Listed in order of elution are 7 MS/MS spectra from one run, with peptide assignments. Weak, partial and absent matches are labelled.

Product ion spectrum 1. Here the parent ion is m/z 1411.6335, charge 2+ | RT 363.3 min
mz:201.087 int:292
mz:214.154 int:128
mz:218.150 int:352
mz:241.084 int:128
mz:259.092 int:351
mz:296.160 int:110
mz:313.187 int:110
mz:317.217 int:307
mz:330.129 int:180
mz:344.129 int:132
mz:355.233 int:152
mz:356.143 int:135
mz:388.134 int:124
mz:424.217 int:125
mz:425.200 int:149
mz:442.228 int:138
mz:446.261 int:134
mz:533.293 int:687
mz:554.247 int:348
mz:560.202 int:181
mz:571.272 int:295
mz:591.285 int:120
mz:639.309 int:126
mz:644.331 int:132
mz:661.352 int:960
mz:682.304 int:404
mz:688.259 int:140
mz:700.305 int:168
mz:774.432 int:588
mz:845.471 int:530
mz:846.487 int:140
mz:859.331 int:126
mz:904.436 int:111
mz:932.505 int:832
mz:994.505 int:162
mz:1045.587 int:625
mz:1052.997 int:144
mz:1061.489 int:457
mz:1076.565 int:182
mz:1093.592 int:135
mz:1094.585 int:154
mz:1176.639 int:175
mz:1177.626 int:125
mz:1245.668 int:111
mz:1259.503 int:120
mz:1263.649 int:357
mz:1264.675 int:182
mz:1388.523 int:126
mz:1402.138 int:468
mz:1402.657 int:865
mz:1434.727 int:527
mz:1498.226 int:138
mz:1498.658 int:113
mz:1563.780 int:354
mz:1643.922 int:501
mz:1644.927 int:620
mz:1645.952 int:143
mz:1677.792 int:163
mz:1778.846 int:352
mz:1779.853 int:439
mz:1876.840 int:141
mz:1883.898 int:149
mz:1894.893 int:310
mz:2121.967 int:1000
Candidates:
- QLAEEEPMDTDQGNSMLSAIQSEVAK selected as M+1 [very likely]
Molecular formula: C115H189N31O47S2
Calculated monoisotopic mass: 2820.2794 Da
Protein: Ubiquitin carboxyl-terminal hydrolase isozyme L5 (UCHL5, Q9Y5K5)
Matched peaks:
201.09 → int AE
214.15 → a2
218.15 → y2
259.09 → int EE
296.16 → b3-NH3
313.19 → b3
317.22 → y3
330.13 → int AEE
344.13 → int PMD
356.14 → int EEP
388.13 → int EEE
424.22 → b4-H2O
425.20 → b4-NH3
442.23 → b4
446.26 → y4
533.29 → y5
554.25 → b5-NH3
560.20 → int PMDTD
571.27 → b5
644.33 → y6-NH3
661.35 → y6
682.30 → b6-H2O
688.26 → int PMDTDQ
700.31 → b6
774.43 → y7
845.47 → y8
932.51 → y9
1045.59 → y10
1061.49 → y20++
1176.64 → y11
1259.50 → b11
1263.65 → y12
1402.14 → parent-H2O++
1434.73 → y14
1677.79 → y16
1778.85 → y17
1779.85 → y17 isotope
1876.84 → y18-NH3
2121.97 → y20

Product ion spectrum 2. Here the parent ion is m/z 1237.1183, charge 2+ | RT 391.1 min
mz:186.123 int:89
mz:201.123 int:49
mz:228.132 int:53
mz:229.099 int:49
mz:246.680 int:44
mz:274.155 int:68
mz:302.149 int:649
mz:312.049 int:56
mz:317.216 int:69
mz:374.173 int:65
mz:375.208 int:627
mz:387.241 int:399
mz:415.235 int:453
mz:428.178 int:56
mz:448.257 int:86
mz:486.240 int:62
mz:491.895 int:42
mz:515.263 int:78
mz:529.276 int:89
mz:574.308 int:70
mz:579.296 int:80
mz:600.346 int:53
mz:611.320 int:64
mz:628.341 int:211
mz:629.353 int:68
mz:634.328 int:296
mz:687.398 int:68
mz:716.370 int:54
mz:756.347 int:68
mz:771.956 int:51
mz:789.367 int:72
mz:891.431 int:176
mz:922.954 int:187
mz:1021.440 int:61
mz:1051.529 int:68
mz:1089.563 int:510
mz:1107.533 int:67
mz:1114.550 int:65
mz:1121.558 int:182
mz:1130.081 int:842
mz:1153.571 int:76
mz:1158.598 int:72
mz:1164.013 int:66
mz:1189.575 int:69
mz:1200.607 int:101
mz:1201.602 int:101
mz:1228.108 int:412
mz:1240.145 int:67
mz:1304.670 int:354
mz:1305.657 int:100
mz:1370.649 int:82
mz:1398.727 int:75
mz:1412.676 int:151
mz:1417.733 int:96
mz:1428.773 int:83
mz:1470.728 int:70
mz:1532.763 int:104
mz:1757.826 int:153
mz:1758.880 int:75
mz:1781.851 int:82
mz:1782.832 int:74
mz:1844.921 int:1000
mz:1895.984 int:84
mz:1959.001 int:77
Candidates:
- NVPGFLPTNDLSQPTGFLAQPMK selected as M+1 [very likely]
Molecular formula: C112H174N28O33S
Calculated monoisotopic mass: 2471.2519 Da
Protein: CCR4-NOT transcription complex subunit 1 (CNOT1, A5YKK6)
Matched peaks:
186.12 → a2
201.12 → int LS
229.10 → int PM
302.15 → int PGF
375.21 → y3
415.24 → int PGFL
428.18 → int PTND
486.24 → y4-NH3
515.26 → b5
574.31 → y5
611.32 → b6-NH3
628.34 → b6
687.40 → y6
922.95 → y17++
1089.56 → y10
1121.56 → y21-NH3++
1130.08 → y21++
1200.61 → y11-NH3
1201.60 → y11-NH3 isotope
1228.11 → parent-NH3++
1304.67 → y12
1417.73 → y13
1532.76 → y14
1844.92 → y17

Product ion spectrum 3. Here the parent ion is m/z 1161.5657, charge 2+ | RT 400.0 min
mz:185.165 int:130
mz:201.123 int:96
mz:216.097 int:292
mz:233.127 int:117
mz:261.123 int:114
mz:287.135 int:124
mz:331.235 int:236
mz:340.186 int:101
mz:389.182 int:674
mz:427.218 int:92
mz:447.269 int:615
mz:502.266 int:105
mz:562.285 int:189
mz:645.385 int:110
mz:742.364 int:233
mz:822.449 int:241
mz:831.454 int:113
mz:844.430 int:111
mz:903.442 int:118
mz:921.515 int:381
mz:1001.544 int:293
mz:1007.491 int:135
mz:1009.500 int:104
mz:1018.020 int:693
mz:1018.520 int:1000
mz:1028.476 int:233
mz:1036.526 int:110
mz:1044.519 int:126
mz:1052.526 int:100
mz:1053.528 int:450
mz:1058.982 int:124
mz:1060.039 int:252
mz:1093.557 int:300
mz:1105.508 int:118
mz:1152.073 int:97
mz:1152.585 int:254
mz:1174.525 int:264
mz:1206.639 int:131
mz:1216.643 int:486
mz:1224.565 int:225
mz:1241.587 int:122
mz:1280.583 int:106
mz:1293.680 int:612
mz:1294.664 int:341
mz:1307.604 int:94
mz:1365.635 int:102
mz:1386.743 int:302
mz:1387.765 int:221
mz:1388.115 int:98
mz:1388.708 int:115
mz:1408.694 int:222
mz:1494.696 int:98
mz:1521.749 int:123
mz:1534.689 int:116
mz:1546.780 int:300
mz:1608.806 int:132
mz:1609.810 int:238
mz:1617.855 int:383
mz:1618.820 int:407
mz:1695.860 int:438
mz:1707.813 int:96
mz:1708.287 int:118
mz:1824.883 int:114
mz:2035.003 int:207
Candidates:
- SQAPLESSLDSLGDVFLDSGRK selected as M+1 [very likely]
Molecular formula: C99H161N27O37
Calculated monoisotopic mass: 2320.1547 Da
Protein: Nuclear mitotic apparatus protein 1 (NUMA1, Q14980)
Matched peaks:
201.12 → int SL
216.10 → b2
287.14 → b3
340.19 → int PLE
427.22 → int PLES
447.27 → y4
562.29 → y5
822.45 → y7
921.52 → y8
1009.50 → y19-NH3++
1018.02 → y19++
1018.52 → y9-H2O
1028.48 → b10
1036.53 → y9
1044.52 → y20-H2O++
1053.53 → y20++
1093.56 → y10
1152.07 → parent-H2O++
1152.59 → parent-NH3++
1206.64 → y11
1293.68 → y12
1408.69 → y13
1608.81 → y15
1609.81 → y15 isotope
1695.86 → y16
1824.88 → y17
2035.00 → y19

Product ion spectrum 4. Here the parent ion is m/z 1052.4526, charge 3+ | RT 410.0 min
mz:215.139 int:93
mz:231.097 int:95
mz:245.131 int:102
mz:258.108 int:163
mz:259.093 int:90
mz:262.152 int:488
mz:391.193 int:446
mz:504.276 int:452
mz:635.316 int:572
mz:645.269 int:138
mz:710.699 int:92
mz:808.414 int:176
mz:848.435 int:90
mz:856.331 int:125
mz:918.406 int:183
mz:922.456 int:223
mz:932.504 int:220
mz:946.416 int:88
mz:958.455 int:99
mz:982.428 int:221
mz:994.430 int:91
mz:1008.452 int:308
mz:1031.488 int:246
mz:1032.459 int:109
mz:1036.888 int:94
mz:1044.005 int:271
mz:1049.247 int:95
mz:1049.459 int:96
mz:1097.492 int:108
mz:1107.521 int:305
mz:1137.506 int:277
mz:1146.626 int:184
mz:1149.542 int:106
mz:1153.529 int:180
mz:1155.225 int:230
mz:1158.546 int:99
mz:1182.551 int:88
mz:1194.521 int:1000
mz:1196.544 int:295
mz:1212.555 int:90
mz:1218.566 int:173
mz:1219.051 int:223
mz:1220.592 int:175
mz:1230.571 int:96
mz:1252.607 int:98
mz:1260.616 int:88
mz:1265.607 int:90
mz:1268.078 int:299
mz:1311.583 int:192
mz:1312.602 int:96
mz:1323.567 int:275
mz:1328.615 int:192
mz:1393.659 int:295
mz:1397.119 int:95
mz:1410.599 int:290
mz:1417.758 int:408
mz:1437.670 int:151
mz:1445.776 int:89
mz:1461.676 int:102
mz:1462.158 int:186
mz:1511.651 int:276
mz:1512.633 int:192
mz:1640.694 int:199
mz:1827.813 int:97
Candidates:
- WC[+57.0215]QGINNLQDVWETSEGEC[+57.0215]NVMLESR selected as M+1 [likely]
- WC[+57.0215]QGINNLQ[+0.9840]DVWETSEGEC[+57.0215]NVMLESR [long shot]
Protein: Pre-mRNA-processing-splicing factor 8 (PRPF8, Q6P2Q9)
Matched peaks (best match):
231.10 → int ET
245.13 → int ML
262.15 → y2
391.19 → y3
504.28 → y4
635.32 → y5
645.27 → b5
848.44 → y7
856.33 → b7-NH3
1008.45 → y8
1097.49 → b9-NH3
1137.51 → y9
1194.52 → y10
1311.58 → b11-NH3
1323.57 → y11
1328.62 → b11
1410.60 → y12
1511.65 → y13
1640.69 → y14

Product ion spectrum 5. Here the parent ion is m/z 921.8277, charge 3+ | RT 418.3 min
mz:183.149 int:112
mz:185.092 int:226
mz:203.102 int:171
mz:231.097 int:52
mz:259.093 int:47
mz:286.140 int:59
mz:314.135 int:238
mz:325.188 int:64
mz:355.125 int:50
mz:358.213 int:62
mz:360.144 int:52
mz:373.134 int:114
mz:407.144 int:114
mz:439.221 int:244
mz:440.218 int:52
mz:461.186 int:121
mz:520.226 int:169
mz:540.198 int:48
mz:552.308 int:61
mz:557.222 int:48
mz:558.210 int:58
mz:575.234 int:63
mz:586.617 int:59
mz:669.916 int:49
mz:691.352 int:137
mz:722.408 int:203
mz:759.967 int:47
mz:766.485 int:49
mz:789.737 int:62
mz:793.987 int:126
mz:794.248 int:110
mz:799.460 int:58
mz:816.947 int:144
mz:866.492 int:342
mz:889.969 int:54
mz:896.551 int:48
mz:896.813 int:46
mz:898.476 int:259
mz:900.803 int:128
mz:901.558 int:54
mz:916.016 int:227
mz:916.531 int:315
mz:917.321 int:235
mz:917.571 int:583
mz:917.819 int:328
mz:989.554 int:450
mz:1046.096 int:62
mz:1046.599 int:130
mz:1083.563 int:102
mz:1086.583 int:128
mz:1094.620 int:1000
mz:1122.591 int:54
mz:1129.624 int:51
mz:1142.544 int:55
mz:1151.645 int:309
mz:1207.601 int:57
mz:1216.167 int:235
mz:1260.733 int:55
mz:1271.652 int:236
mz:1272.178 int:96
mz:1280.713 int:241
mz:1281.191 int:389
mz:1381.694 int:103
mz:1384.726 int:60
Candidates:
- TTEENPIFVVSREPLNTIGLIYEK selected as M+1 [very likely]
Molecular formula: C125H200N30O40
Calculated monoisotopic mass: 2761.4538 Da
Protein: Serine/threonine-protein kinase TBK1 (TBK1, Q9UHD2)
Matched peaks:
185.09 → b2-H2O
203.10 → b2
231.10 → int TE
259.09 → int EE
314.14 → b3-H2O
325.19 → int NPI
355.13 → int EEN-H2O
358.21 → int PIF
373.13 → int EEN
439.22 → y3
461.19 → b4
552.31 → y4
557.22 → b5-H2O
558.21 → b5-NH3
575.23 → b5
722.41 → y6
816.95 → y14++
866.49 → y15++
916.02 → y16++
989.55 → y17++
1046.10 → y18++
1046.60 → y18++ isotope
1094.62 → y19++
1151.65 → y20++
1216.17 → y21++
1260.73 → y11
1272.18 → y22-NH3++

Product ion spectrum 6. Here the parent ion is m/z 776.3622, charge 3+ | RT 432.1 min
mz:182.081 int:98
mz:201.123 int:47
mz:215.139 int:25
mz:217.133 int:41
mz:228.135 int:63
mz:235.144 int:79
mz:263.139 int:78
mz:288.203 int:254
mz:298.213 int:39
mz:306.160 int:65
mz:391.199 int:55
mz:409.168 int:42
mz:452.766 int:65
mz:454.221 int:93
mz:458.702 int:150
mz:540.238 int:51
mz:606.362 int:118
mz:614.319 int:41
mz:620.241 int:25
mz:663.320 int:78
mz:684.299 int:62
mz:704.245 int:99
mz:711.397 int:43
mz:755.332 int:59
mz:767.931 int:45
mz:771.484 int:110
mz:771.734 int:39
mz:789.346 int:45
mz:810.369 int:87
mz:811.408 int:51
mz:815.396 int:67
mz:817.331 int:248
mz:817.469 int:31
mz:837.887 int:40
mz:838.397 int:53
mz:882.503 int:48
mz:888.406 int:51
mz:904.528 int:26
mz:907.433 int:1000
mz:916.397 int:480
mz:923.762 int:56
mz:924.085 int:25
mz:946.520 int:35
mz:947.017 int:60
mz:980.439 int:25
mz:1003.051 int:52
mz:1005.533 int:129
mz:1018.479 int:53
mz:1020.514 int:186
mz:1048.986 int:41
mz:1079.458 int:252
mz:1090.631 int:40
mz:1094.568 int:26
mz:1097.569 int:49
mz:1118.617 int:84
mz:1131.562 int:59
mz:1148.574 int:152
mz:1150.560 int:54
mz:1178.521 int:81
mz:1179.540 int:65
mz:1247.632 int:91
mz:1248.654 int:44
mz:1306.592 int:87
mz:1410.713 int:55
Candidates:
- HNYEC[+57.0215]LVYVQLPFMEDLR selected as M+1 [very likely]
Molecular formula: C105H156N26O30S2
Calculated monoisotopic mass: 2325.0922 Da
Protein: X-ray repair cross-complementing protein 5 (XRCC5, P13010)
Matched peaks:
228.14 → int VQ
235.14 → int VY-CO
263.14 → int VY
288.20 → y2
391.20 → int YVQ
409.17 → b6++
454.22 → y7++
458.70 → b7++
540.24 → b8++
620.24 → int PFMED
663.32 → y5
704.25 → b5
810.37 → y6
817.33 → b6
888.41 → a7
907.43 → y7
916.40 → b7
1020.51 → y8
1079.46 → b8
1131.56 → y9-NH3
1148.57 → y9
1178.52 → b9
1247.63 → y10
1306.59 → b10
1410.71 → y11

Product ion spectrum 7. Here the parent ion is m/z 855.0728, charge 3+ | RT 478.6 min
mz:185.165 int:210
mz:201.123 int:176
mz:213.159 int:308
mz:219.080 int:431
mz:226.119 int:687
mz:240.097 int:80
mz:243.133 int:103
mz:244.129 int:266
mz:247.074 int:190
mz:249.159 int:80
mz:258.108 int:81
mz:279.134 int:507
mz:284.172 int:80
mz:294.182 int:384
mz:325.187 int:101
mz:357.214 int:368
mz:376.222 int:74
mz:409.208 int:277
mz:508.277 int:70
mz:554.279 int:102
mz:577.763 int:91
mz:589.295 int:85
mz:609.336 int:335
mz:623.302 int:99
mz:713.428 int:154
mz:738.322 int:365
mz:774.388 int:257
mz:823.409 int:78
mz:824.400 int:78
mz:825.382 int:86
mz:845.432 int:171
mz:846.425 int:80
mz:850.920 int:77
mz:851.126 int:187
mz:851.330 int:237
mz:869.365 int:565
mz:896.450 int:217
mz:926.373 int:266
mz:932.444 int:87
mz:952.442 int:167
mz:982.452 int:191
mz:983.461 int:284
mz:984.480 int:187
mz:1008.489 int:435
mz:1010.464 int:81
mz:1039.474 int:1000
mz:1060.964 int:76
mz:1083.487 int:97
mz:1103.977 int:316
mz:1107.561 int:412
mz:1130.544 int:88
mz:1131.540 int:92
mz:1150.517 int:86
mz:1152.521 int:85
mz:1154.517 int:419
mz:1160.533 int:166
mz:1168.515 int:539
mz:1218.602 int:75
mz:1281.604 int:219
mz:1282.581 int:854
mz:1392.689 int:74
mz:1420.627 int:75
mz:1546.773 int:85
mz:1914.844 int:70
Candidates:
- [+43.0058]-TVLSANADHMAQIEGLMDDVDFK [near certain]
Molecular formula: C108H171N29O39S2
Calculated monoisotopic mass: 2562.1730 Da
Protein: Hypoxia up-regulated protein 1 (HYOU1, Q9Y4L1)
Matched peaks:
185.17 → int VL-CO
201.12 → int LS
213.16 → int VL
219.08 → int MD-CO
226.12 → b2-H2O
243.13 → int IE
244.13 → b2
247.07 → int MD
294.18 → y2
357.21 → b3
409.21 → y3
508.28 → y4
577.76 → b11++
623.30 → y5
738.32 → y6
869.37 → y7
952.44 → b9
982.45 → y8
1039.47 → y9
1083.49 → b10
1103.98 → y20++
1150.52 → y10-H2O
1154.52 → b11
1160.53 → y21++
1168.52 → y10
1281.60 → y11
1282.58 → b12

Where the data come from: In terms of species, the sample is from Homo sapiens. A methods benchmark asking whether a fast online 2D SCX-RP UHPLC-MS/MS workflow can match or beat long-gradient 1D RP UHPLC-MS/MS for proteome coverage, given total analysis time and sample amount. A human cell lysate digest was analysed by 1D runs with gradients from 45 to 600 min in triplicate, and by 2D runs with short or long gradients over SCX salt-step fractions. The sample: material: cell lysate tryptic digest; method: 1D RP UHPLC-MS/MS, 600 min gradient. Proteolysis was carried out with trypsin. Fragmented using HCD.